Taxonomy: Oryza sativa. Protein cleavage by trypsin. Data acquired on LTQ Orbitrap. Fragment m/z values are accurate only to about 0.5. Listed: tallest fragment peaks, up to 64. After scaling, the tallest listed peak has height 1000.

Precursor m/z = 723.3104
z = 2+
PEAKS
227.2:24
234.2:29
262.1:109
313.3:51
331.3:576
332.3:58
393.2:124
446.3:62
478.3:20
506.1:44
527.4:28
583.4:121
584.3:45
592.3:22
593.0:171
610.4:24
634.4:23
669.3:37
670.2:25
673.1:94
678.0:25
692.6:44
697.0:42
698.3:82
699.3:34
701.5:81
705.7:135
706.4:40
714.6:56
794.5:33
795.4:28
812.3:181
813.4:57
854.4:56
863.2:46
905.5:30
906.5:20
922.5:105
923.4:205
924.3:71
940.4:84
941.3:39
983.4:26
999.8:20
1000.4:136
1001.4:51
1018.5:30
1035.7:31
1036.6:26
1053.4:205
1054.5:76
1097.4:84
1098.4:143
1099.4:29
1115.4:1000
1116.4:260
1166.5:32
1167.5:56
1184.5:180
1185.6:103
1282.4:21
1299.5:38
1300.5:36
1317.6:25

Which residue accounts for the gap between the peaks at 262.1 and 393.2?
gap=131.1; residue=methionine (M); residue mass=131.0

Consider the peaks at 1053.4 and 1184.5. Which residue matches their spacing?
The residue mass of methionine (M) is 131.0, which matches the gap of 131.1.

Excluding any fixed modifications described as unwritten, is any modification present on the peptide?
Yes, it has carbamidomethylation on C2.

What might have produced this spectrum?
TC[Carbamidomethyl]MLQNDHDPSK
Probability: 0.99

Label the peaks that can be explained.
262.1: b2; 313.3: y3-H2O; 331.3: y3; 393.2: b3; 446.3: y4; 478.3: a4; 506.1: b4; 527.4: y9++; 583.4: y5; 584.3: y5 13C; 593.0: y10++; 634.4: b5; 673.1: y11++; 698.3: y6; 699.3: y6 13C; 794.5: y7-H2O; 812.3: y7; 813.4: y7 13C; 863.2: b7; 922.5: y8-H2O; 923.4: y8-NH3; 924.3: y8-NH3 13C; 940.4: y8; 941.3: y8 13C; 983.4: b8-NH3; 1000.4: b8; 1001.4: b8 13C; 1053.4: y9; 1054.5: y9 13C; 1097.4: b9-H2O; 1098.4: b9-NH3; 1099.4: b9-NH3 13C; 1115.4: b9; 1116.4: b9 13C; 1166.5: y10-H2O; 1167.5: y10-NH3; 1184.5: y10; 1185.6: y10 13C; 1282.4: b11-NH3; 1299.5: b11; 1300.5: b11 13C

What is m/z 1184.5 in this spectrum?
Peak at m/z 1184.5, assigned y10: the last 10 residues (MLQNDHDPSK), charge 1+.

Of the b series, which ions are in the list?
b2, b3, b4, b5, b7, b8, b9 and b11.